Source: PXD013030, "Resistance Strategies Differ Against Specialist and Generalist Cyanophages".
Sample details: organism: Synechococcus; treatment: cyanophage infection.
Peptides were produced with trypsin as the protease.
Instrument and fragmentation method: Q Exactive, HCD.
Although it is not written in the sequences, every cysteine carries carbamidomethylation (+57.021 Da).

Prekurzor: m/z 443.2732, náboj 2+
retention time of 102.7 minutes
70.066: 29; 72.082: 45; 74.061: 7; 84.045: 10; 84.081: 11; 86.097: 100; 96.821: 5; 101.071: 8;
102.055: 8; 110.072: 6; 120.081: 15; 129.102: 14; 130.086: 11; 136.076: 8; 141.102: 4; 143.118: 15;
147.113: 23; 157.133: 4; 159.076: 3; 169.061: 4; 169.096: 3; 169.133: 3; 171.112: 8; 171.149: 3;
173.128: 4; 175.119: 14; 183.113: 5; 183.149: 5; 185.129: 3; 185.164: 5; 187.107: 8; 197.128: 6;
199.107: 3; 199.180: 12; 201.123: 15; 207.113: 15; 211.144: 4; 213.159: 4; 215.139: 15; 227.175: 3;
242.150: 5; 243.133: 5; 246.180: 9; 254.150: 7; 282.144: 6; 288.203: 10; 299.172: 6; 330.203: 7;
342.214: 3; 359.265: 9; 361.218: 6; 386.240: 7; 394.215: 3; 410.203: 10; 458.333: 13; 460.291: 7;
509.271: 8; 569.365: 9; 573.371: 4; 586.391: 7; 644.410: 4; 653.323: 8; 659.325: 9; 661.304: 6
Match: EGLQVLVK
How sure: 0.99
Mods: none | Error: -1.4 ppm | Share of listed intensity explained: 55% | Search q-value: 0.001
Explained peaks:
imm(V)	72.082
imm(E-H2O)	84.045
imm(K-NH3)	84.081
imm(L/I)	86.097
imm(Q)	101.071
a1	102.055
y1-H2O	129.102
y1-NH3	130.086
internal GL-CO	143.118
y1	147.113
a2	159.076
b2-H2O	169.061
internal GL	171.112
internal VL-CO	185.164
internal VL	213.159
internal LQ	242.150
y2	246.180
b3-H2O	282.144
internal GLQ	299.172
y3	359.265
b4-H2O	410.203
y4	458.333
b5-H2O	509.271
y5-NH3	569.365
y5	586.391
Probably mixed in: ELALVVSR [z=2] - y1 175.119, b2 243.133, y3 361.218, y4 460.291, y5 573.371, y6 644.410